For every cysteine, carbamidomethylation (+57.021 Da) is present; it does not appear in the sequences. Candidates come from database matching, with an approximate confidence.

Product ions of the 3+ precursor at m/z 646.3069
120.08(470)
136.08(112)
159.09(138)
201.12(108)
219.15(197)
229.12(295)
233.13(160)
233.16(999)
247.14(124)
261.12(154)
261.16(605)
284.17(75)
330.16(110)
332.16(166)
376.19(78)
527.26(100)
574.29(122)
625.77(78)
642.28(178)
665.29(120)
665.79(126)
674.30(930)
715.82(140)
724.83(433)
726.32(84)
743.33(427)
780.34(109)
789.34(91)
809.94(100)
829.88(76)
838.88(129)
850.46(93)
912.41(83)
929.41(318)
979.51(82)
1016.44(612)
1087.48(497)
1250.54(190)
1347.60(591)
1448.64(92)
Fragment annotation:
mz,ion
284.17,y2 +HK
527.26,y4 +EN
642.28,y5 +D
743.33,y6 +T
929.41,y7 +W
1016.44,y8 +S
1087.48,y9 +A
1250.54,y10 +Y
625.77,y10++
1347.60,y11 +P
674.30,y11++
1448.64,y12 +T
724.83,y12++
789.34,y13++ +E
838.88,y14++ +V
912.41,y15++ +F
261.16,b2 +IF
665.29,y11-H2O++
665.79,y11-NH3++
715.82,y12-H2O++
780.34,y13-H2O++
829.88,y14-H2O++
233.16,a2
201.12,int(VE-CO)
219.15,int(FV-CO)
229.12,int(VE)
233.13,int(PY-CO)
247.14,int(FV)
261.12,int(PY)
330.16,int(VET)
332.16,int(PYA)
376.19,int(FVE)
120.08,Imm-F
136.08,Imm-Y
159.09,Imm-W
Peptide matches:
1. IFVETPYASWTDENHK [confident, 99%]
Chemical formula: C89H125N21O28 | Share of listed intensity explained: 95% | Cleavages seen: 13 of 15 | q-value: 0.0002 | Order taken from the database: E13-N14, H15-K16

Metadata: Digestion enzyme: trypsin. For these measurements the instrument was LTQ Orbitrap Elite and fragmentation was done by HCD.